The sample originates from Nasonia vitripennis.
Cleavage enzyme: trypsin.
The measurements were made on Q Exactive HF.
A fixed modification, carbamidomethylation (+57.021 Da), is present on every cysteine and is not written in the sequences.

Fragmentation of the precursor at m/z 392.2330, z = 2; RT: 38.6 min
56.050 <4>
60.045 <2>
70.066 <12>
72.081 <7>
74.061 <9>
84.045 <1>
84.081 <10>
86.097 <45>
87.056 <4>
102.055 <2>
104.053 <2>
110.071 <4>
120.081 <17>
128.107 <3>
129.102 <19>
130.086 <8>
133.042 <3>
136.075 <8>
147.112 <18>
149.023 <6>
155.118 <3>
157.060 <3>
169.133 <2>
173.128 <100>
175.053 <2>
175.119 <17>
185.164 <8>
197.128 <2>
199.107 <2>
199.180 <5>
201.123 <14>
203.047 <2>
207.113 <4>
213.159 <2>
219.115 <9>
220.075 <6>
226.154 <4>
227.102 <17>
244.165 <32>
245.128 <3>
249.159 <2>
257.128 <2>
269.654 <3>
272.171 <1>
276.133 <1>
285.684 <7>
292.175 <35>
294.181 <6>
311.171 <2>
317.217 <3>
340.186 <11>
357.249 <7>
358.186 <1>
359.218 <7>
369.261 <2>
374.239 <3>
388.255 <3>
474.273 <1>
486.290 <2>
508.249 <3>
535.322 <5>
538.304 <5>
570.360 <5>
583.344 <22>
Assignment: SIPEIPK
Reliability: 0.50
Alternative assignments: SLPEIPK [0.50]
I/L variants: identical fragment masses.
Precursor neutral mass: 782.451 Da
Annotation for the first candidate: 147.112 is y1; 244.165 is y2; 357.249 is y3; 486.290 is y4; 583.344 is y5; 292.175 is y5++; 201.123 is b2; 129.102 is y1-H2O; 130.086 is y1-NH3; 226.154 is y2-H2O; 60.045 is a1; 173.128 is a2; 199.107 is int. PE-CO; 227.102 is int. PE; 340.186 is int. IPE; 70.066 is imm(P); 84.045 is imm(E-H2O); 84.081 is imm(K-NH3); 86.097 is imm(L/I); 102.055 is imm(E)